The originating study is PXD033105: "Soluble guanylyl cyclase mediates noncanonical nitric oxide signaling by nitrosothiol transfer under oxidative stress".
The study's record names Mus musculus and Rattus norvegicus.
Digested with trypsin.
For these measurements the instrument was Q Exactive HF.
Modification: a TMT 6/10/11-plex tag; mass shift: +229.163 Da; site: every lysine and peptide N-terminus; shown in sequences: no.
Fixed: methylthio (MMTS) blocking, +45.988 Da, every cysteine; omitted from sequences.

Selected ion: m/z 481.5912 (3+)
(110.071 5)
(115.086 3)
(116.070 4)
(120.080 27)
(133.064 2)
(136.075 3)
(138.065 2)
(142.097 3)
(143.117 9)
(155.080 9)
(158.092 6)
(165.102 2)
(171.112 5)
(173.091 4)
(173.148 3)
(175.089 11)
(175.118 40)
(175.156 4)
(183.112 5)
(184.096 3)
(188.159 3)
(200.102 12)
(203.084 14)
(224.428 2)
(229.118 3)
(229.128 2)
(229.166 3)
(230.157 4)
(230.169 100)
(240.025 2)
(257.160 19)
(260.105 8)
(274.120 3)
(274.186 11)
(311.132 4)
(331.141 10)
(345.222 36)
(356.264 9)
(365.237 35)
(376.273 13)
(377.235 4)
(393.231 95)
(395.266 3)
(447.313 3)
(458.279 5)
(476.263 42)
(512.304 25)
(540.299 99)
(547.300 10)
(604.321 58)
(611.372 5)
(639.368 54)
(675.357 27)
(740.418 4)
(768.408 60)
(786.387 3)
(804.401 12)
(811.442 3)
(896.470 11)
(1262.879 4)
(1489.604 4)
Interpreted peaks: {"y1": 175.118, "y2": 274.186, "y3": 345.222, "y4": 476.263, "y5": 547.300, "y6": 604.321, "y7": 675.357, "y8": 804.401, "b1": 393.231, "b2": 540.299, "b3": 639.368, "b4": 768.408, "b6": 896.470, "y1-NH3": 158.092, "y2-NH3": 257.160, "y8-H2O": 786.387, "a1": 365.237, "a2": 512.304, "a3": 611.372, "a4": 740.418, "AV-CO internal": 143.117, "AV internal": 171.112, "AM-CO internal": 175.089, "AGA internal": 200.102, "AM internal": 203.084, "VE internal": 229.118, "GAM internal": 260.105, "AMA internal": 274.120, "AGAM internal": 331.141, "immonium F": 120.080, "immonium Y": 136.075, "cleaved tag": 230.169}
Best match: YFVEAGAMAVR (confident)
Chemical formula: C63[13C]4H104N15[15N]O17S
Calculated mass: 1441.7591 Da
Error: -5.0 ppm
Matched intensity: 88%
Neutral mass: 1441.752 Da
Residues the ladder does not order: none